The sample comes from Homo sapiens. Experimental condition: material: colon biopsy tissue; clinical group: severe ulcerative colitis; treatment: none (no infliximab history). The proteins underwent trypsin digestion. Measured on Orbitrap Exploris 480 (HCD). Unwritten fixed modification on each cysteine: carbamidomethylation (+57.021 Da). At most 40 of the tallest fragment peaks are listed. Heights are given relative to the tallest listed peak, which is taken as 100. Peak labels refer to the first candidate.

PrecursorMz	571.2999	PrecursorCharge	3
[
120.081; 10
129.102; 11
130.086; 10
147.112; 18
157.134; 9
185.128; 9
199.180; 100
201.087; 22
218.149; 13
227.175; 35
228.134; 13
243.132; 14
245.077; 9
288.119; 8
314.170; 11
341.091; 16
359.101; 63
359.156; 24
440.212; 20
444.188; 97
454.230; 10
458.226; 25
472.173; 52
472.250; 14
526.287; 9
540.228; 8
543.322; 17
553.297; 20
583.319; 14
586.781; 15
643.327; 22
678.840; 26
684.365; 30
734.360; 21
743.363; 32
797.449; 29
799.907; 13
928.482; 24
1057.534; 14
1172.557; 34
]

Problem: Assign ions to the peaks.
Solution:
147.112	y1
218.149	y2
583.319	y5
684.365	y6
797.449	y7
928.482	y8
1057.534	y9
1172.557	y10
586.781	y10++
643.327	y11++
678.840	y12++
743.363	y13++
799.907	y14++
227.175	b2
129.102	y1-H2O
130.086	y1-NH3
734.360	y13-H2O++
199.180	a2
157.134	int(AL-CO)
185.128	int(AL)
201.087	int(EA)
243.132	int(LE)
245.077	int(DE)
314.170	int(LEA)

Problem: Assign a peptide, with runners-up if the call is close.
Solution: LLEALDEMLTHDIAK
Estimated probability: 0.99
Lower-ranked matches: none

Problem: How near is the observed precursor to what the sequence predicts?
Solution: The mass error is -4.9 ppm, as the calculated m/z is 571.3027.

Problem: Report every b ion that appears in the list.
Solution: b2.

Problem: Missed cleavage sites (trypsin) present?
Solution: The peptide contains none.